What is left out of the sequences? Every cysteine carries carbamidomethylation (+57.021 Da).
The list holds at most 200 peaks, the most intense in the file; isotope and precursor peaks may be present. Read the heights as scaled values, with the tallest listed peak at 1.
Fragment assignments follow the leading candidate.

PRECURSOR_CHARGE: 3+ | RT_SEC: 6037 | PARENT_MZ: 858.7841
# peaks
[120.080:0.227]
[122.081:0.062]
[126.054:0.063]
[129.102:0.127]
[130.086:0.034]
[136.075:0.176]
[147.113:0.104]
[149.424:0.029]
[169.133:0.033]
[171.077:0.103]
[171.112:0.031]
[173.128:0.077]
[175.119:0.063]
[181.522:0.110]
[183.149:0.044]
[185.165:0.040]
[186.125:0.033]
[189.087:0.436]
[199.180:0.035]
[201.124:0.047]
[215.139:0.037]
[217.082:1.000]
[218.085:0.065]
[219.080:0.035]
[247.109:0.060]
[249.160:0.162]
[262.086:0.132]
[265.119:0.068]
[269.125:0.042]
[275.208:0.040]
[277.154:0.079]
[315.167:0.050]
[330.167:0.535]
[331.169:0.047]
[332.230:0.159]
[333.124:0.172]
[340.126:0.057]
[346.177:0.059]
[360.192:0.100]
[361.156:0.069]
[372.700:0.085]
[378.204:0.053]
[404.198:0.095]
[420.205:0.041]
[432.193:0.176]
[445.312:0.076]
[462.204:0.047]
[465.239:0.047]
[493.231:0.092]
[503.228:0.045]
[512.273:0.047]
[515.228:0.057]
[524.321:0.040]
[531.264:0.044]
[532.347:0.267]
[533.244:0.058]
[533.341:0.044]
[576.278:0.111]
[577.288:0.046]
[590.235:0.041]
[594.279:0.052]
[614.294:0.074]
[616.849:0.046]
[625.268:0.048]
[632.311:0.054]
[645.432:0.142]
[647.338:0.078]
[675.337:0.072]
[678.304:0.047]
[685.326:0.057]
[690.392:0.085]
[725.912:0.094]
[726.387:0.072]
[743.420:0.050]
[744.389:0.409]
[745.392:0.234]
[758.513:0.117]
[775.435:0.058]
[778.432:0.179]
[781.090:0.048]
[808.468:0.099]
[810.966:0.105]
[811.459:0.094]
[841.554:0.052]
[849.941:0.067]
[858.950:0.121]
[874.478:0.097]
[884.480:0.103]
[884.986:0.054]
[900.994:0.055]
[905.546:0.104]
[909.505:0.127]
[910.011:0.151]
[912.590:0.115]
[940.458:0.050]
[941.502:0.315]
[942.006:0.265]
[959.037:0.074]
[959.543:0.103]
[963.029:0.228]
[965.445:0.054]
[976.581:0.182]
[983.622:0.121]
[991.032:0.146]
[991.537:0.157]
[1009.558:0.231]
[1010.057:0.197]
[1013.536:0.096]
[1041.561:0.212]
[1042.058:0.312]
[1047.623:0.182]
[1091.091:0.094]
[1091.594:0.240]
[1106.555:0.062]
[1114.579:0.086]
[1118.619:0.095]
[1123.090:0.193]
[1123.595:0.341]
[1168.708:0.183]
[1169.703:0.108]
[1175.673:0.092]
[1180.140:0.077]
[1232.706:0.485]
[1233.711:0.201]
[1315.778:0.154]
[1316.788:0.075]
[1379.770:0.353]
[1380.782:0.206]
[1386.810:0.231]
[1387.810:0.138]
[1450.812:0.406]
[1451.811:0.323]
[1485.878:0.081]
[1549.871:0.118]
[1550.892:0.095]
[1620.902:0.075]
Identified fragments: 147.113: y1+ +K | 275.208: y2+ +K | 332.230: y3+ +G | 445.312: y4+ +L | 532.347: y5+ +S | 645.432: y6+ +L | 758.513: y7+ +L | 905.546: y8+ +M[Oxidation] | 976.581: y9+ +A | 1047.623: y10+ +A | 524.321: y10++ | 1175.673: y11+ +Q | 1232.706: y12+ +G | 616.849: y12++ | 1379.770: y13+ +F | 690.392: y13++ | 1450.812: y14+ +A | 725.912: y14++ | 1549.871: y15+ +V | 775.435: y15++ | 1620.902: y16+ +A | 810.966: y16++ | 884.480: y17++ +M[Oxidation] | 941.502: y18++ +N | 991.032: y19++ +V | 1041.561: y20++ +T | 1123.090: y21++ +Y | 217.082: b2+ +SE | 330.167: b3+ +I | 493.231: b4+ +Y | 594.279: b5+ +T | 129.102: y1-H2O+ | 130.086: y1-NH3+ | 841.554: y8-CH4SO+ | 912.590: y9-CH4SO+ | 983.622: y10-CH4SO+ | 1168.708: y12-CH4SO+ | 1315.778: y13-CH4SO+ | 1386.810: y14-CH4SO+ | 1485.878: y15-CH4SO+ | 909.505: y18-CH4SO++ | 959.037: y19-CH4SO++ | 1009.558: y20-CH4SO++ | 1091.091: y21-CH4SO++ | 1114.579: y21-NH3++ | 675.337: b6-H2O+ | 189.087: a2+ | 171.112: internal-AV | 173.128: internal-TV-CO | 186.125: internal-GK | 201.124: internal-TV | 219.080: internal-M[Oxidation]A | 247.109: internal-YT-H2O | 249.160: internal-IY-CO | 262.086: internal-NM[Oxidation] | 265.119: internal-YT | 277.154: internal-IY | 315.167: internal-TVN | 333.124: internal-NM[Oxidation]A | 360.192: internal-IYT-H2O | 361.156: internal-VNM[Oxidation] | 378.204: internal-IYT | 432.193: internal-VNM[Oxidation]A | 462.204: internal-TVNM[Oxidation] | 120.080: imm F | 136.075: imm Y | 218.085: b2+ isotope | 331.169: b3+ isotope | 884.986: y17++ isotope | 910.011: y18-CH4SO++ isotope | 942.006: y18++ isotope | 959.543: y19-CH4SO++ isotope | 991.537: y19++ isotope | 1010.057: y20-CH4SO++ isotope | 1042.058: y20++ isotope | 1091.594: y21-CH4SO++ isotope | 1123.595: y21++ isotope | 1169.703: y12-CH4SO+ isotope | 1233.711: y12+ isotope | 1316.788: y13-CH4SO+ isotope | 1380.782: y13+ isotope | 1387.810: y14-CH4SO+ isotope | 1451.811: y14+ isotope
Best hit: SEIYTVNM[Oxidation]AVAFGQAAM[Oxidation]LLSLGKK [very strong, 99%]
Chemical formula: C114H188N28O35S2 | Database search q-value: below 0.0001 | Protein match: ATP-dependent Clp protease proteolytic subunit (KIW84_065795, A0A9D5AAQ2) | Organism: Pisum sativum | Precursor neutral mass: 2573.330 Da

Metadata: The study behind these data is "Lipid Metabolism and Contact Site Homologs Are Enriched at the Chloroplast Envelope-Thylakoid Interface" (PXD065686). The biological material was derived from Lathyrus oleraceus. Proteins were subjected to digestion with trypsin. The instrument was Orbitrap Eclipse.